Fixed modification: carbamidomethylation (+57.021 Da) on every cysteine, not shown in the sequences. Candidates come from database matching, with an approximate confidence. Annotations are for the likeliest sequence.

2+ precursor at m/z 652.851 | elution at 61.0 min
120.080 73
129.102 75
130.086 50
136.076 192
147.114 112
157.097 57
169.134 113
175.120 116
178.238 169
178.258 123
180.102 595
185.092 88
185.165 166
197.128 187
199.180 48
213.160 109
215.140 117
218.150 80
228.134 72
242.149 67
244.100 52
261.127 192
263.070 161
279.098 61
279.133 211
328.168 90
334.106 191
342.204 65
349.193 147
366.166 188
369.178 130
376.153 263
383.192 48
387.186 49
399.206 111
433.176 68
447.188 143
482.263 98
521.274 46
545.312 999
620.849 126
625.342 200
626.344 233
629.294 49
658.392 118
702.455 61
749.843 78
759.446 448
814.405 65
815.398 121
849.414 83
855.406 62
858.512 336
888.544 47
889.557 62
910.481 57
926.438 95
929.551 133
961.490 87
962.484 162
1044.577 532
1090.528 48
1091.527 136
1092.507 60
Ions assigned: {"y1 +K": 147.114, "y2 +A": 218.150, "y3 +M": 349.193, "y5 +PV": 545.312, "y6 +I": 658.392, "y7 +T": 759.446, "y8 +V": 858.512, "y9 +A": 929.551, "y10 +D": 1044.577, "b2 +IM[+15.9949]": 261.127, "b3 +D": 376.153, "b4 +A": 447.188, "y1-H2O": 129.102, "y1-NH3": 130.086, "b2-CH4SO": 197.128, "b4-CH4SO": 383.192, "b5-CH4SO": 482.263, "b6-H2O": 629.294, "parent-CH4SO(2+)": 620.849, "internal-PVM": 328.168, "internal-M[+15.9949]DA": 334.106, "internal-DAVT": 387.186, "internal-PVMA": 399.206, "internal-M[+15.9949]DAV": 433.176}
Proposed peptide: IM[+15.9949]DAVTIPVMAK, probability 0.99
Theoretical neutral mass: 1303.6880 Da
Share of listed intensity explained: 50%
Backbone bonds with an ion: 9 of 11
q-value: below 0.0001
Observed mass: 1303.687 Da
Residues the ladder does not order: I1-M2, P8-V9

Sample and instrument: The sample comes from Moorella thermoacetica ATCC 39073. Proteins extracted with 1% SDS and 8 M urea, sonicated, trypsin digested, C18 spin column cleanup; EASY-nano-LC 1200 coupled to Orbitrap Fusion Lumos, DDA, label-free. Proteolysis was carried out with trypsin. Spectra from Orbitrap Fusion Lumos, fragmentation method HCD.